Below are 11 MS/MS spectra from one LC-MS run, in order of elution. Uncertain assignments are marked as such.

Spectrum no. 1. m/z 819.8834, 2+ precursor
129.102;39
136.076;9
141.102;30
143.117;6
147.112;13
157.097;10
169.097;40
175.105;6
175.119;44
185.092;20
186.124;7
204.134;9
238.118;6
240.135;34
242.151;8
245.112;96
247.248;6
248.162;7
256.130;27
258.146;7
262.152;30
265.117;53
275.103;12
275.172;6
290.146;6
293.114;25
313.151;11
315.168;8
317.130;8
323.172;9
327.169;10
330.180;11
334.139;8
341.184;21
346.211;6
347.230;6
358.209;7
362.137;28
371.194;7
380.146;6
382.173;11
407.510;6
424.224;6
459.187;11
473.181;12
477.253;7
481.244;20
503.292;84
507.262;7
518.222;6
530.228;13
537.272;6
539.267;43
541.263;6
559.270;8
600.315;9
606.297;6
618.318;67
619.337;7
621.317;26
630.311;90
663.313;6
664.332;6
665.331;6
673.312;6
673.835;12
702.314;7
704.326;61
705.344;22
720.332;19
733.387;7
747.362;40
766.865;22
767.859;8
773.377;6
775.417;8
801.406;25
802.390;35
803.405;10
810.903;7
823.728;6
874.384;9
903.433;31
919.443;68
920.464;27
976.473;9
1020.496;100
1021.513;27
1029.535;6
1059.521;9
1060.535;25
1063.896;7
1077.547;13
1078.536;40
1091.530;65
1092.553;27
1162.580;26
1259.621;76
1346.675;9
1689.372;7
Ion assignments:
129.10,y1-H2O
136.08,imm. Y
147.11,y1
238.12,int(SPA-H2O)
240.14,int(PAA)
256.13,int(SPA)
265.12,a2
275.10,b2-H2O
293.11,b2
327.17,int(SPAA)
341.18,int(PAAT)
362.14,b3-H2O
380.15,b3
459.19,b4-H2O
530.23,b5-H2O
537.27,y11-H2O(2+)
618.32,y6
621.32,y13-H2O(2+)
630.31,y13(2+)
665.33,y14-NH3(2+)
673.84,y14(2+)
702.31,b7-H2O
720.33,b7
747.36,y7
874.38,b9-H2O
919.44,y9
1020.50,y10
1091.53,y11
1162.58,y12
1259.62,y13
1346.68,y14
ID: EYSPAATTAENGGGK[+58.0055]K
ID confidence: moderate

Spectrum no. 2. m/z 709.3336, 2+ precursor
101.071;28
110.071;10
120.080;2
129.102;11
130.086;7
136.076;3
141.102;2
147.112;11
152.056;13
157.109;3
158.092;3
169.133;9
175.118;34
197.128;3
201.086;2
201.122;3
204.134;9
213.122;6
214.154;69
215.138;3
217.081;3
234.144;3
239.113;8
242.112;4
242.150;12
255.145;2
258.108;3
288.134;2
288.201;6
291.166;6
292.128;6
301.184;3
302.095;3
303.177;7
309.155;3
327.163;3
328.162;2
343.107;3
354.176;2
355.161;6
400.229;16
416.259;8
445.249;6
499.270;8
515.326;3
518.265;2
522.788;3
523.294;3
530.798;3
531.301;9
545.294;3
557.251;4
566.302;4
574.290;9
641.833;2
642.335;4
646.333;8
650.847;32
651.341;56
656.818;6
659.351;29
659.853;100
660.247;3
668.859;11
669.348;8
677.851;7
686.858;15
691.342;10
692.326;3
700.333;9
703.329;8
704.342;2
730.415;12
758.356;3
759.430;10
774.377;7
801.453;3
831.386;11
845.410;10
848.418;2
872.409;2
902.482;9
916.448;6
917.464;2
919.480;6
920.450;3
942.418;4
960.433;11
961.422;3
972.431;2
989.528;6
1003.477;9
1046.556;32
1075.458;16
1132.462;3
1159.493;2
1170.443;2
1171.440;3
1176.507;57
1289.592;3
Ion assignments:
101.07,a1
157.11,y1-H2O
158.09,y1-NH3
175.12,y1
214.15,a2
242.15,b2
445.25,y4
574.29,y5
703.33,y6
831.39,y7
942.42,y8-H2O
960.43,y8
1075.46,y9
1176.51,y10
1289.59,y11
ID: [+57.0215]-ALTDEQEEQAAR
ID confidence: moderate

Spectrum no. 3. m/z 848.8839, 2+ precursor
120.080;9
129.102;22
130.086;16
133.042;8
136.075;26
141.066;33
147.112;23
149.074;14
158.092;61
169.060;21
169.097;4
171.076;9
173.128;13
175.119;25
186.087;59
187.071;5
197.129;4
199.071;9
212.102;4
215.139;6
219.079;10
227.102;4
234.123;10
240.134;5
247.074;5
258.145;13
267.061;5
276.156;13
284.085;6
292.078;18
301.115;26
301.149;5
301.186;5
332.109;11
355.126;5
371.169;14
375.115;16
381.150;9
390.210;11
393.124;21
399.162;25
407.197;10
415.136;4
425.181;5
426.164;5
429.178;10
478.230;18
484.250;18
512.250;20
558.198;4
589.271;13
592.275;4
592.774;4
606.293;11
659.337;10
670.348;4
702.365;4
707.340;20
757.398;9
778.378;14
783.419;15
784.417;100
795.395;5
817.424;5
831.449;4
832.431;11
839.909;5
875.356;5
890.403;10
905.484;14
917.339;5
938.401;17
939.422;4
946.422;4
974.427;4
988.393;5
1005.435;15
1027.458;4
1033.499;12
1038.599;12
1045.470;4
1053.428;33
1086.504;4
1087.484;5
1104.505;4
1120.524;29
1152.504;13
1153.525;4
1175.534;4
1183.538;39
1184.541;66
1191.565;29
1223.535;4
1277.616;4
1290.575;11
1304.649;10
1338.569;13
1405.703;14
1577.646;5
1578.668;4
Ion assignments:
120.08,imm. F
129.10,y1-H2O
130.09,y1-NH3
133.04,imm. C(cam)
147.11,y1
292.08,b2
375.12,b3-H2O
393.12,b3
670.35,y6
817.42,y7
1033.50,y9
1120.52,y10
1191.57,y11
1304.65,y12
1405.70,y13
ID: MC[+57.0215]TLASSEFSHEAVK
ID confidence: very strong
Mods: carbamidomethylation on C2; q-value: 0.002; Residues whose order the peaks leave open: M1-C2, S7-E8, S10-V14

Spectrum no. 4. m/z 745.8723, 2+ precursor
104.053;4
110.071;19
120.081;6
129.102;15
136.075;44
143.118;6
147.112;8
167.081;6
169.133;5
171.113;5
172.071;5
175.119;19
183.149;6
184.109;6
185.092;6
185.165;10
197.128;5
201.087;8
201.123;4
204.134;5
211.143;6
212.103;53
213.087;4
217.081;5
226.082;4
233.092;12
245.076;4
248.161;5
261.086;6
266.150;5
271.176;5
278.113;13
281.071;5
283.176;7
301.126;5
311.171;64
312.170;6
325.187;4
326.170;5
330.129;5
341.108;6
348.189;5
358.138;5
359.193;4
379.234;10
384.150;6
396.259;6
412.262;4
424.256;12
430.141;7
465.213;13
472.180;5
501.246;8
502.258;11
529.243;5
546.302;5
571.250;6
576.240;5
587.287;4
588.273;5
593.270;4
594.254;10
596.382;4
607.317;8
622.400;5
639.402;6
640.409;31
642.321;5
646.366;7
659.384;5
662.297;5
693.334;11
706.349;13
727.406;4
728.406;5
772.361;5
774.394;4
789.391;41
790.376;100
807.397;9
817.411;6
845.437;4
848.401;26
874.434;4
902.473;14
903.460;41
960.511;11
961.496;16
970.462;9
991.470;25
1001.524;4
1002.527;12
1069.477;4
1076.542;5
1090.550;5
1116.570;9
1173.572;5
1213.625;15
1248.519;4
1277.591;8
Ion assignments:
129.10,y1-H2O
136.08,imm. Y
147.11,y1
204.13,y2
261.09,b2-NH3
278.11,b2
311.17,int(PNV)
326.17,int(PVQ[+0.9840])
358.14,b3-NH3
424.26,int(PNVL)
465.21,y4
472.18,b4-NH3
571.25,b5-NH3
576.24,y5-H2O
588.27,b5
594.25,y5
607.32,y11(2+)
772.36,y7-H2O
790.38,y7
903.46,y8
1002.53,y9
1116.57,y10
1213.63,y11
ID: YNPNVLPVQ[+0.9840]C[+57.0215]TGK
ID confidence: strong
Mods: deamidation on Q9 and carbamidomethylation on C10; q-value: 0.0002; Residues whose order the peaks leave open: Y1-N2, P7-V8, C10-T11

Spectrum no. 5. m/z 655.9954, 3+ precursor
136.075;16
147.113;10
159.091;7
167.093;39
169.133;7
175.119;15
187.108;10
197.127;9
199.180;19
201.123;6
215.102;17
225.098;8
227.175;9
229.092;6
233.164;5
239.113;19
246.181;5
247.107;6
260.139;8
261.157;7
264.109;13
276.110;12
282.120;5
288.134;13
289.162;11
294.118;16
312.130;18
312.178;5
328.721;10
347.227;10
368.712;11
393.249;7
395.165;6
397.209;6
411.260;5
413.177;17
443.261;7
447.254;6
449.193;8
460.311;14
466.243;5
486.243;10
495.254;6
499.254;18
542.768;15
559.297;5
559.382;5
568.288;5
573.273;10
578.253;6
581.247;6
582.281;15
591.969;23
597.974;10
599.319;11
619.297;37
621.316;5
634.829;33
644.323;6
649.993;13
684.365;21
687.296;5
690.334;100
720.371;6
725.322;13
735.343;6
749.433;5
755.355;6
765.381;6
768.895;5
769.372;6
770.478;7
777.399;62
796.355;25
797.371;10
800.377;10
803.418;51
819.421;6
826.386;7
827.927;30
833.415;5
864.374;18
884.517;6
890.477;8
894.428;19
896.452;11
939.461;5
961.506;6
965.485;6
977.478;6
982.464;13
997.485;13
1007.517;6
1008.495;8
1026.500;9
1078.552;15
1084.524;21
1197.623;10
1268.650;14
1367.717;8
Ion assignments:
159.09,imm. W
175.12,y1
201.12,int(LS)
225.10,y3(2+)
239.11,int(HT)
260.14,int(TW-CO)
264.11,int(SH[+57.0215]-H2O)
282.12,int(SH[+57.0215])
288.13,int(TW)
289.16,y2
294.12,b3-H2O
312.13,b3
395.17,b4-H2O
413.18,b4
449.19,y3
466.24,int(ALSH[+57.0215])
499.25,y8(2+)
542.77,y9(2+)
573.27,b10-H2O(2+)
581.25,b5-H2O
582.28,b10(2+)
597.97,y15(3+)
599.32,y10(2+)
619.30,y5
634.83,y11(2+)
649.99,precursor-H2O(3+)
684.37,y12(2+)
690.33,y6
768.90,y13-NH3(2+)
769.37,b7
777.40,y13(2+)
803.42,y7
819.42,y14-NH3(2+)
827.93,y14(2+)
896.45,y15(2+)
997.49,y8
1084.52,y9
1197.62,y10
1268.65,y11
1367.72,y12
ID: SSHTWVALSH[+57.0215]IAGLC[+57.0215]NR
ID confidence: strong
Mods: carbamidomethylation on H10 and carbamidomethylation on C15; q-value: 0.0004; Residues whose order the peaks leave open: G13-L14

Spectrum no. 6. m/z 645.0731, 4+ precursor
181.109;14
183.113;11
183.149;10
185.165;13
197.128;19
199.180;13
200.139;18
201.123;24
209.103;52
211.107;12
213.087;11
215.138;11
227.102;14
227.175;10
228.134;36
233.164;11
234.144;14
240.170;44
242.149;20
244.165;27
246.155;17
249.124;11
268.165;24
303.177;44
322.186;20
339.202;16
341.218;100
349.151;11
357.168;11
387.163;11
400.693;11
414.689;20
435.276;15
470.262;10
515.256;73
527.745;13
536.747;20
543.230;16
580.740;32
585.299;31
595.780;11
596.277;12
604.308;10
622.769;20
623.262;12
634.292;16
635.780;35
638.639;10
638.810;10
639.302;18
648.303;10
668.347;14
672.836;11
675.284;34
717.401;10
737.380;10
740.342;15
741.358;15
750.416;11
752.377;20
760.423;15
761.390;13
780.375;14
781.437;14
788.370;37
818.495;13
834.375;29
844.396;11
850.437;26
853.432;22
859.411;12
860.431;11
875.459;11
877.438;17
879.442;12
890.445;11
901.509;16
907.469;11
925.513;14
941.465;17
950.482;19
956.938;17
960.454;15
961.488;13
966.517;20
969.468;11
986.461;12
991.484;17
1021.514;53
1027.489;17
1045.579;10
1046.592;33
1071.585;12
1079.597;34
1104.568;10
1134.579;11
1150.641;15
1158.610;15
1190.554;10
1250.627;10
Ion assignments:
200.14,a2
211.11,b2-NH3
228.13,b2
246.16,y2
249.12,y5-H2O(2+)
303.18,y3
341.22,b3
470.26,b4
515.26,y5
675.28,y6
788.37,y7
850.44,b15-H2O(2+)
859.41,y8
960.45,y9
1104.57,b10
ID: VQLENQVHGVHFN[+0.9840]ITAIC[+57.0215]PDGAR as its M+1 isotope
ID confidence: weak
Other candidates: VQLEN[+0.9840]QVHGVHFNITAIC[+57.0215]PDGAR as its M+1 isotope - very weak; VQLENQ[+0.9840]VHGVHFNITAIC[+57.0215]PDGAR as its M+1 isotope - very weak

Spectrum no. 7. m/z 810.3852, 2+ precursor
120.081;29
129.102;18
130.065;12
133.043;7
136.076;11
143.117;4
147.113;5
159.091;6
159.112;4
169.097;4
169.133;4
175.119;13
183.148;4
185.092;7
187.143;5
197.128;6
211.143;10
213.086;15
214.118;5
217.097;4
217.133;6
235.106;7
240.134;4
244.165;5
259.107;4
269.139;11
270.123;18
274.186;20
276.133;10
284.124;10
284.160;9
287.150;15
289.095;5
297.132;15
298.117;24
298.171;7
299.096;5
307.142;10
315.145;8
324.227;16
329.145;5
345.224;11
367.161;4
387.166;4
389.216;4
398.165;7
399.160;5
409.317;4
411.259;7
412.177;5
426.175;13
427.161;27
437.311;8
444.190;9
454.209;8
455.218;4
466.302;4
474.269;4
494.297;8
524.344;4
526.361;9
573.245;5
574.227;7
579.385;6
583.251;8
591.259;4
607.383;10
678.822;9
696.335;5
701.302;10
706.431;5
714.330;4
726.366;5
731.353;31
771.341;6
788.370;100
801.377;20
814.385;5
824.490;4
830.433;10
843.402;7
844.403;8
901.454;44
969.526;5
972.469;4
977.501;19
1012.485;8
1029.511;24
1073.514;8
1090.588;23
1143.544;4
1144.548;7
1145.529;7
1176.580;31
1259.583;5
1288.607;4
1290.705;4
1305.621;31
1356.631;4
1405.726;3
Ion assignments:
120.08,imm. F
133.04,imm. C(cam)
159.09,imm. W
175.12,y1
276.13,int(FQ)
287.15,a2
297.13,b2-H2O
298.12,b2-NH3
315.15,b2
345.22,y3
389.22,int(FQI)
426.18,b3-H2O
427.16,b3-NH3
444.19,b3
474.27,y4
573.25,b4-H2O
574.23,b4-NH3
591.26,b4
701.30,b5-H2O
714.33,y6-NH3
731.35,y6
771.34,y7-NH3
788.37,y7
801.38,precursor-H2O(2+)
814.39,b6-H2O
901.45,y8
1012.49,y9-NH3
1029.51,y9
1176.58,y10
1288.61,y11-NH3
1305.62,y11
ID: QWEFQIGPC[+57.0215]EGIR
ID confidence: very strong
Mods: carbamidomethylation on C9; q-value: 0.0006; Residues whose order the peaks leave open: Q1-W2, P8-C9, G11-I12

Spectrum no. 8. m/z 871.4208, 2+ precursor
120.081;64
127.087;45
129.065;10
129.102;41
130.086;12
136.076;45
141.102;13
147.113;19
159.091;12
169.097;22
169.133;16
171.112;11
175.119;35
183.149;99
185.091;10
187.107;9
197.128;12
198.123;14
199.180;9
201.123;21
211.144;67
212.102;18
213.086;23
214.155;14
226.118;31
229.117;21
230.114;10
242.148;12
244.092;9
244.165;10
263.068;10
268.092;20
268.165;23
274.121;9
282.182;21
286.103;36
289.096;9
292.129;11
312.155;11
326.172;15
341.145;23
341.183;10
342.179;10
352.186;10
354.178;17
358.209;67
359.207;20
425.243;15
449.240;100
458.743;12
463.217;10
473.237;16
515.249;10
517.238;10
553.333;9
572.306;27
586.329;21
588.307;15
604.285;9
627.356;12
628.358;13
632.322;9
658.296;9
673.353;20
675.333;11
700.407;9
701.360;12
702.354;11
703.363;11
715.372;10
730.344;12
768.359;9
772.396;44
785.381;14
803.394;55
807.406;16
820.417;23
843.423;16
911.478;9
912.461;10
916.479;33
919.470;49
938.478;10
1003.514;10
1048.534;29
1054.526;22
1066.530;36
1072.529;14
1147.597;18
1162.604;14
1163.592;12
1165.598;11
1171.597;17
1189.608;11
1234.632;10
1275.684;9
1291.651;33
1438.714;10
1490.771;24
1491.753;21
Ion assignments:
120.08,imm. F
129.10,y1-H2O
130.09,y1-NH3
147.11,y1
274.12,int(FGS-H2O)
286.10,b3-H2O
292.13,int(FGS)
326.17,int(LDP)
341.18,y3-NH3
358.21,y3
463.22,int(EVFS)
473.24,y4
586.33,y5
673.35,y6
803.39,y7-NH3
820.42,y7
1048.53,y9
1147.60,y10
1234.63,y11
1291.65,y12
1438.71,y13
ID: N[+0.9840]STFGSVEVFSLDPNK
ID confidence: strong
Mods: deamidation on N1; Residues whose order the peaks leave open: N1-T3, E8-V9, P14-N15

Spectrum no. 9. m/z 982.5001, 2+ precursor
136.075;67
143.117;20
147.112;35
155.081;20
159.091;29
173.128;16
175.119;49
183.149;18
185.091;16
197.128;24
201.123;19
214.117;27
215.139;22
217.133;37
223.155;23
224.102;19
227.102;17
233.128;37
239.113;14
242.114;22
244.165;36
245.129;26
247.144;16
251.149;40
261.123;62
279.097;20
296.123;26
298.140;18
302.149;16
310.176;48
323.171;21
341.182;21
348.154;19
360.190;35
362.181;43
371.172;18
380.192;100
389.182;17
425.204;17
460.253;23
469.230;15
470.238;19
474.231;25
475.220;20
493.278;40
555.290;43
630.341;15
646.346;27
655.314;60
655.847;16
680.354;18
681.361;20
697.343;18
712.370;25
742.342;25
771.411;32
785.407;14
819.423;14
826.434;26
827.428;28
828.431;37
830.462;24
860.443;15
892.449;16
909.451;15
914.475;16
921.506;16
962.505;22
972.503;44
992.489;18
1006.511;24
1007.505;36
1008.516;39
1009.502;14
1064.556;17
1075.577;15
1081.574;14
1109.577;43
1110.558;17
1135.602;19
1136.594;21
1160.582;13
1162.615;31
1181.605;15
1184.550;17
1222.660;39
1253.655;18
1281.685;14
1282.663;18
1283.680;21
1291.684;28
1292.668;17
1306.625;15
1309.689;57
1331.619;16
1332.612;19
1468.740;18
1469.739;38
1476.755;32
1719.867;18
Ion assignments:
136.08,imm. Y
217.13,a2
224.10,int(PGS-H2O)
242.11,int(PGS)
245.13,b2
279.10,y2-NH3
296.12,y2
302.15,b3
341.18,int(PGSV)
348.15,int(SPY)
360.19,int(PYV)
371.17,b4-H2O
389.18,b4
470.24,b5-H2O
474.23,int(PYVN)
555.29,b11(2+)
646.35,b13-H2O(2+)
655.31,y5
742.34,y6
785.41,b15(2+)
826.43,b16-NH3(2+)
860.44,y16(2+)
972.50,b10
992.49,y8
1081.57,a11
1109.58,b11
1222.66,b12
1291.68,b13-H2O
1292.67,b13-NH3
1309.69,b13
1476.76,y13
1719.87,y16
ID: FPGSVNSAVLHLSPYVNY
ID confidence: very strong
Mods: none; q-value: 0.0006; Residues whose order the peaks leave open: F1-P2, N6-L10, P14-Y15, N17-Y18

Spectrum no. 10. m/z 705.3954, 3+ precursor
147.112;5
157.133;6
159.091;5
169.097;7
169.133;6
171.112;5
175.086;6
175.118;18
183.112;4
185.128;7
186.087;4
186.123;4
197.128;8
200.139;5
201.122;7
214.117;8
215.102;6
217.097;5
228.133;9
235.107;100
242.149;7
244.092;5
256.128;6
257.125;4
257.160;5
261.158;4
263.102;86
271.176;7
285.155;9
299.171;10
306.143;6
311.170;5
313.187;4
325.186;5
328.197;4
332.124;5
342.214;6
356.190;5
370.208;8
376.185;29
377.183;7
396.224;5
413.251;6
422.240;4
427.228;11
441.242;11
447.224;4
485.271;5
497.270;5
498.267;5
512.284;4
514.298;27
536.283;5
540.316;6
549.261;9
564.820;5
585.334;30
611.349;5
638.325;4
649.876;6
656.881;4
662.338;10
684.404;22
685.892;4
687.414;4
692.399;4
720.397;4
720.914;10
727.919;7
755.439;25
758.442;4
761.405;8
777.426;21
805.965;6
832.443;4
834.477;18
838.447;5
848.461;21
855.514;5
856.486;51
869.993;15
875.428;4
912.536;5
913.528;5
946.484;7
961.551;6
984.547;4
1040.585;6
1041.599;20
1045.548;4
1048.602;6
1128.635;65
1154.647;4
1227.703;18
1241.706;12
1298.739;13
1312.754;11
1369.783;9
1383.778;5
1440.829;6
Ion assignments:
159.09,imm. W
175.12,y1
422.24,y8(2+)
485.27,b11(2+)
656.88,y12(2+)
720.91,y14(2+)
834.48,y16(2+)
838.45,b10-H2O
869.99,y17(2+)
1312.75,y12
1369.78,y13
1440.83,y14
ID: MAAVAARAGGLLWLRAAGAER as its M+3 isotope
ID confidence: weak

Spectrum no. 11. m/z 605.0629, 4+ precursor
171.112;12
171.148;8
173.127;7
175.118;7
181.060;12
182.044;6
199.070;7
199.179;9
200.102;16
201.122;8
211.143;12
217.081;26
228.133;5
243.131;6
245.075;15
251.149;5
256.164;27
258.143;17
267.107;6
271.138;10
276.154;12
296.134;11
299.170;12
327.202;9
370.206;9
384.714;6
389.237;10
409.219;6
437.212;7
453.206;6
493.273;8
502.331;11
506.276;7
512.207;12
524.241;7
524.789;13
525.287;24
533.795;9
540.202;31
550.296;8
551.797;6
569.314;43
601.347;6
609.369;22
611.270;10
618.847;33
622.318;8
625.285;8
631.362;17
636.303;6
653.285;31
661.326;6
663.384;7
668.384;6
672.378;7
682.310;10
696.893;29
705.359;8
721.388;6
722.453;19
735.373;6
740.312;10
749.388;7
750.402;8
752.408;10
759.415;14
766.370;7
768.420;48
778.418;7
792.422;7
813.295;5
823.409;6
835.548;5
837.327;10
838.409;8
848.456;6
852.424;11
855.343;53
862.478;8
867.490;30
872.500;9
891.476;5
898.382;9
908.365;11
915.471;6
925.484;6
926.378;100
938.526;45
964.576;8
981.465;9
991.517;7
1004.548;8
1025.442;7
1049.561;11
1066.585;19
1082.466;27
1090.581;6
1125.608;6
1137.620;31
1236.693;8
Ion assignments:
171.11,int(AV)
173.13,int(IS-CO)
200.10,int(AQ)
201.12,int(IS)
217.08,a2
228.13,int(AVG)
243.13,int(EL)
245.08,b2
251.15,int(HI)
256.16,int(VGV)
258.14,y2-H2O
267.11,int(HE)
271.14,int(AQA)
276.15,y2
296.13,int(SAH)
299.17,int(VAQ)
327.20,int(AVGV)
370.21,int(VAQA)
384.71,y6(2+)
389.24,y3
409.22,int(SAHI)
437.21,int(AVHE)
453.21,int(HISD)
493.27,int(HELL)
512.21,a5
524.79,y9-H2O(2+)
525.29,y9-NH3(2+)
533.80,y9(2+)
540.20,b5
569.31,y10(2+)
618.85,y11(2+)
631.36,y5
653.29,b6
668.38,y12(2+)
696.89,y13(2+)
740.31,b7
768.42,y6
837.33,b8-H2O
855.34,b8
867.49,y7
898.38,a9
908.37,b9-H2O
926.38,b9
938.53,y8
1025.44,b10
1049.56,y9-NH3
1066.59,y9
1082.47,b11
1137.62,y10
1236.69,y11
ID: N[+0.9840]ESAHISDAVGVVAQAVHELLEK
ID confidence: very strong
Mods: deamidation on N1; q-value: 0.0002; Residues whose order the peaks leave open: N1-E2, S3-H5, E19-L20, E22-K23

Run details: In terms of species, the sample is from Mus musculus. Conditions of this sample: genotype: wild type. Protease used: trypsin. How were the spectra acquired? On Q Exactive Plus, using HCD.